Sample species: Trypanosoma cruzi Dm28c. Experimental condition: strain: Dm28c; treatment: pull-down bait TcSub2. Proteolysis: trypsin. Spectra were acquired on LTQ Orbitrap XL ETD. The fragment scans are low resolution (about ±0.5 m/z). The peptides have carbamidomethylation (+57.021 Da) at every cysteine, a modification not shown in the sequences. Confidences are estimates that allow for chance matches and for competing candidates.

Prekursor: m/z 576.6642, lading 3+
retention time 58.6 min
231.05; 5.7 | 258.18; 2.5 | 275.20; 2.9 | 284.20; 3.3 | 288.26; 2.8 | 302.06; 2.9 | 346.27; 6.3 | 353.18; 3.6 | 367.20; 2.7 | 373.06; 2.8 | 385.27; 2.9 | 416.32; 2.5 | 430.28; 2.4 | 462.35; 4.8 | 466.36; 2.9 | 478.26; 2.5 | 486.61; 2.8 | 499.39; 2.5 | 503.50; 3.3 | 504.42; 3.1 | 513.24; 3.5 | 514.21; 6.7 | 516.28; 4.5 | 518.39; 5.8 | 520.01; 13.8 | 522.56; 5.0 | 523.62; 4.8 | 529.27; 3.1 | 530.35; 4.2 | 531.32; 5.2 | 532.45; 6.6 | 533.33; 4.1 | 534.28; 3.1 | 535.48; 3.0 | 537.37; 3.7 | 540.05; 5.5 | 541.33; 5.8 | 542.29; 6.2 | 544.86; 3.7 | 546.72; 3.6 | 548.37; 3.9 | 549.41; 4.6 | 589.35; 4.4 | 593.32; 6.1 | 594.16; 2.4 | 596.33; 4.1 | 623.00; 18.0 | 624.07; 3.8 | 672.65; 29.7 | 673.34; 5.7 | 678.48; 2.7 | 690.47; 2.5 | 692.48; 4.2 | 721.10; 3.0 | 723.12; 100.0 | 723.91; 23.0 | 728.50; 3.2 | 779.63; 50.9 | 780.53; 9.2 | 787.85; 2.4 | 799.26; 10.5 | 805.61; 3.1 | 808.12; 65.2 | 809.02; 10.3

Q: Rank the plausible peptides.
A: LGITVEALEADKDLLK
Estimated confidence: 99%

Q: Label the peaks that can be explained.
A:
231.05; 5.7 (unknown) | 258.18; 2.5 (unknown) | 275.20; 2.9 (unknown) | 284.20; 3.3 (b3) | 288.26; 2.8 (unknown) | 302.06; 2.9 (unknown) | 346.27; 6.3 (unknown) | 353.18; 3.6 (unknown) | 367.20; 2.7 (unknown) | 373.06; 2.8 (unknown) | 385.27; 2.9 (b4) | 416.32; 2.5 (unknown) | 430.28; 2.4 (unknown) | 462.35; 4.8 (unknown) | 466.36; 2.9 (unknown) | 478.26; 2.5 (unknown) | 486.61; 2.8 (unknown) | 499.39; 2.5 (unknown) | 503.50; 3.3 (unknown) | 504.42; 3.1 (unknown) | 513.24; 3.5 (unknown) | 514.21; 6.7 (unknown) | 516.28; 4.5 (unknown) | 518.39; 5.8 (unknown) | 520.01; 13.8 (y14 3+) | 522.56; 5.0 (unknown) | 523.62; 4.8 (unknown) | 529.27; 3.1 (unknown) | 530.35; 4.2 (unknown) | 531.32; 5.2 (unknown) | 532.45; 6.6 (unknown) | 533.33; 4.1 (unknown) | 534.28; 3.1 (unknown) | 535.48; 3.0 (unknown) | 537.37; 3.7 (unknown) | 540.05; 5.5 (unknown) | 541.33; 5.8 (unknown) | 542.29; 6.2 (unknown) | 544.86; 3.7 (unknown) | 546.72; 3.6 (unknown) | 548.37; 3.9 (unknown) | 549.41; 4.6 (unknown) | 589.35; 4.4 (unknown) | 593.32; 6.1 (unknown) | 594.16; 2.4 (unknown) | 596.33; 4.1 (unknown) | 623.00; 18.0 (y11 2+) | 624.07; 3.8 (unknown) | 672.65; 29.7 (y12 2+) | 673.34; 5.7 (unknown) | 678.48; 2.7 (unknown) | 690.47; 2.5 (unknown) | 692.48; 4.2 (unknown) | 721.10; 3.0 (unknown) | 723.12; 100.0 (y13 2+) | 723.91; 23.0 (unknown) | 728.50; 3.2 (unknown) | 779.63; 50.9 (y14 2+) | 780.53; 9.2 (unknown) | 787.85; 2.4 (unknown) | 799.26; 10.5 (y15-H2O 2+ or y15-NH3 2+) | 805.61; 3.1 (unknown) | 808.12; 65.2 (y15 2+) | 809.02; 10.3 (unknown)

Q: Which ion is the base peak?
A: The signal at m/z 723.12 corresponds to y13 2+, namely the last 13 residues (TVEALEADKDLLK), charge 2+.

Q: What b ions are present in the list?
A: b3 and b4.

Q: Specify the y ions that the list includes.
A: y11, y12, y13, y14 and y15.